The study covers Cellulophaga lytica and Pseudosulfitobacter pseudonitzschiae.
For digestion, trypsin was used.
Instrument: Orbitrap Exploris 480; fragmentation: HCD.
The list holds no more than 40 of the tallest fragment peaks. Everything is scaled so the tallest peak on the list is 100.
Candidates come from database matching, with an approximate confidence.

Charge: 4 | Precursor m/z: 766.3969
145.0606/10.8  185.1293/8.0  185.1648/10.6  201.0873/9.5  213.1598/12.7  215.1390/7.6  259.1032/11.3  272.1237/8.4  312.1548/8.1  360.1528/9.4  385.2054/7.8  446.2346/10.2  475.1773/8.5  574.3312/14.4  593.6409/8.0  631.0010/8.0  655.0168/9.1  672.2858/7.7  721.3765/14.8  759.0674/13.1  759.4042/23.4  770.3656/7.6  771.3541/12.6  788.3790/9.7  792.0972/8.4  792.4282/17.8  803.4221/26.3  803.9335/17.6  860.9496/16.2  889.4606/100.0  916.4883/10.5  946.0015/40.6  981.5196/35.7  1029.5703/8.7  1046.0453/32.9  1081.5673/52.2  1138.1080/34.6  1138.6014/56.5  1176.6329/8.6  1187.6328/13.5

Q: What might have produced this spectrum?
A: SGNTDTLVLAEALGDATEKFLLNDKSPSR
How sure: 0.99
Runners-up: none

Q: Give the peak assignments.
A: y4 = 446.23 | y5 = 574.33 | y8 = 916.49 | y9 = 1029.57 | y10 = 1176.63 | y14^2 = 803.42 | y15^2 = 860.95 | y16^2 = 889.46 | y17^2 = 946.00 | y17^3 = 631.00 | y18^2 = 981.52 | y19^2 = 1046.05 | y20^2 = 1081.57 | y20^3 = 721.38 | y21^2 = 1138.11 | y21^3 = 759.07 | y22^3 = 792.10 | b2 = 145.06 | b3 = 259.10 | b4 = 360.15 | b5 = 475.18 | b8 = 788.38 | b23^2 = 1187.63 | y13-17^2 = 759.40 | b7-17 = 672.29 | b8-18 = 770.37 | b8-17 = 771.35 | internal LA = 185.13 | internal LV-28 = 185.16 | internal AE = 201.09 | internal LV = 213.16 | internal TL = 215.14 | internal AEA = 272.12 | y22^3+i = 792.43 | y21^2+i = 1138.60